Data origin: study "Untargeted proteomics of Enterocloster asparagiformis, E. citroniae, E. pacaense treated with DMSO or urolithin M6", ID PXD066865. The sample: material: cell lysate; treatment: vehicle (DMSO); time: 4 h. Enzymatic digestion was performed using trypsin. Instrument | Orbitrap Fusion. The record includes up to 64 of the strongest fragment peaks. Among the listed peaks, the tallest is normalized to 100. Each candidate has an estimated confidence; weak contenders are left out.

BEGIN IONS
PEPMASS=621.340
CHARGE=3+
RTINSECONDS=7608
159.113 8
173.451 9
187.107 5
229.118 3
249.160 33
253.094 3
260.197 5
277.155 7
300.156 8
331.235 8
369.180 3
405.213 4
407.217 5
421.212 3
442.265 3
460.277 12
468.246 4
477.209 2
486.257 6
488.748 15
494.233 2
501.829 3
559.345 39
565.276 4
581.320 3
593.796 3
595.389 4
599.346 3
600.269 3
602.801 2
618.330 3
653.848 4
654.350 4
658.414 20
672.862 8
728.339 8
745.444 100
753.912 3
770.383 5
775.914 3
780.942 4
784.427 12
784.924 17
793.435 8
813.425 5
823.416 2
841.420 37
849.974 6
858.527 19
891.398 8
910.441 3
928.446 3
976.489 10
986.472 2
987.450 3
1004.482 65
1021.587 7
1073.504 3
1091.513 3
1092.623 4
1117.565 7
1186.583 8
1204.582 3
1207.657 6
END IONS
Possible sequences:
#1 YIQLHDAYISVVEALK (0.99)
Elemental formula: C87H136N20O25
Calculated monoisotopic mass: 1860.9985 Da
Intensity explained: 81%
Cleavages seen: 14 of 15
Observed mass: 1860.998 Da
Residues whose order the peaks leave open: L15-K16
What each peak is:
y7: 745.444
b8: 1004.482
y5: 559.345
b7: 841.420
a2: 249.160
y6: 658.414
y8: 858.527
y14-NH3^2+: 784.924
y4: 460.277
y14-H2O^2+: 784.427
a8: 976.489
int(VEA): 300.156
b10-H2O: 1186.583
y12^2+: 672.862
y14^2+: 793.435
int(SV-CO): 159.113
y3: 331.235
b2: 277.155
y9: 1021.587
b9: 1117.565
y15^2+: 849.974
y11: 1207.657
b6: 770.383
a7: 813.425
y2: 260.197
int(SV): 187.107
y10: 1092.623
b3: 405.213
b7^2+: 421.212
int(VE): 229.118
b10-H2O^2+: 593.796
b8-NH3: 987.450
y4-H2O: 442.265
int(HD): 253.094
b7-H2O: 823.416
b8-H2O: 986.472
b10^2+: 602.801
b8-NH3^2+: 494.233